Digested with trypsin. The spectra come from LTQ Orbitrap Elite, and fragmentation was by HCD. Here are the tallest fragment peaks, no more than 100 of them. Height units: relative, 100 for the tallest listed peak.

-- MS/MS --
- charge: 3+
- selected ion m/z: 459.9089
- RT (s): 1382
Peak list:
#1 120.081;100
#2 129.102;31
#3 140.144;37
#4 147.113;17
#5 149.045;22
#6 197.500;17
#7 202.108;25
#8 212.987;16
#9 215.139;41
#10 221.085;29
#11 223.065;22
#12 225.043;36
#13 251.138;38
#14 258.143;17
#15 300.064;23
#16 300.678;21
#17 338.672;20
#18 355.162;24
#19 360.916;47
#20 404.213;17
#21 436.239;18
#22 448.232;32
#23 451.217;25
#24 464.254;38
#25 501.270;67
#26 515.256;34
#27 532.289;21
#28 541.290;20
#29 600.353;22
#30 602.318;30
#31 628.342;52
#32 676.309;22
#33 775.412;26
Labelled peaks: 120.081 is F immonium | 129.102 is y1-H2O | 147.113 is y1 | 251.138 is y4^2 | 258.143 is y2-NH3 | 355.162 is int(PEQ) | 404.213 is y3 | 501.270 is y4 | 515.256 is b5 | 602.318 is y5 | 628.342 is b6 | 775.412 is b7
ID: ERAGTLFTPEQK via the M+1 peak
Confidence in the match: 99%
Mods: none; Molecular formula: C60H97N17O20; Bonds covered: 6 of 11; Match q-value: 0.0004; Residues whose order the peaks leave open: E1-T5, E10-Q11